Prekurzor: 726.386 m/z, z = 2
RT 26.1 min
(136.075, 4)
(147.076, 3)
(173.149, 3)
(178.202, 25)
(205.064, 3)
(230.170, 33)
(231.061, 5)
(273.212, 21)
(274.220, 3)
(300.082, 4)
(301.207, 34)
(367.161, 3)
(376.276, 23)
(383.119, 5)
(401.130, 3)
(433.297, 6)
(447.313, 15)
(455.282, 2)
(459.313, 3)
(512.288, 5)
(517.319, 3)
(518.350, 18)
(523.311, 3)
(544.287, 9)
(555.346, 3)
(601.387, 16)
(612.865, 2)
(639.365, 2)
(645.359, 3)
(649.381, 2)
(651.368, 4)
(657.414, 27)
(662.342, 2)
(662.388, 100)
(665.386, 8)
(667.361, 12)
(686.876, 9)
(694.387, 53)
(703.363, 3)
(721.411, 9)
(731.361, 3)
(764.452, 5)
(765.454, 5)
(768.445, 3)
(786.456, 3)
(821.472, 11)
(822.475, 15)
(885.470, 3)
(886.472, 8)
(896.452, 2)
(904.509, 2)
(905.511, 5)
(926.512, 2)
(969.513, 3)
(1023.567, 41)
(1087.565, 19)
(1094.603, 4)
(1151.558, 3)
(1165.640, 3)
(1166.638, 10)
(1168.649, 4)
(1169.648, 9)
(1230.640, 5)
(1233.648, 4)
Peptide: (tmt)-APGM(ox)EPTM(ox)K(tmt)
Estimated confidence: strong
Modified residues: a TMT 6/10/11-plex tag on the N-terminus, oxidation on M4, oxidation on M8 and a TMT 6/10/11-plex tag on K9
Formula: C56[13C]8H108N12[15N]2O19S2
Share of listed intensity explained: 38%
Bonds covered: 5 of 8
From protein: CCR4-NOT transcription complex subunit 2 (Cnot2, Q8C5L3)
Position in protein: 482-490
Species: Mus musculus
Neutral mass: 1450.757 Da
Order taken from the database: P2-G3, M4-E5, P6-T7
Peak assignments: 376.276 y1, 523.311 y2, 721.411 y4, 1151.558 y8, 301.207 b1, 455.282 b3, 731.361 b5, 459.313 y2-CH4SO, 657.414 y4-CH4SO, 786.456 y5-CH4SO, 1087.565 y8-CH4SO, 667.361 b5-CH4SO, 273.212 a1, 703.363 a5, 694.387 precursor-CH4SO++, 230.170 whole tag

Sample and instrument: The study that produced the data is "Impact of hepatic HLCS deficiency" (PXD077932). Source species: Mus musculus. Experimental condition: run type: fraction series; material: liver; genotype: Hlcs floxed; time: 24 h fasted; tmt mix: eGFP-injected control and iCre-injected Hlcs liver knockout; fraction: 15. enzyme=trypsin. Note that the data were acquired on Orbitrap Fusion Lumos with HCD fragmentation.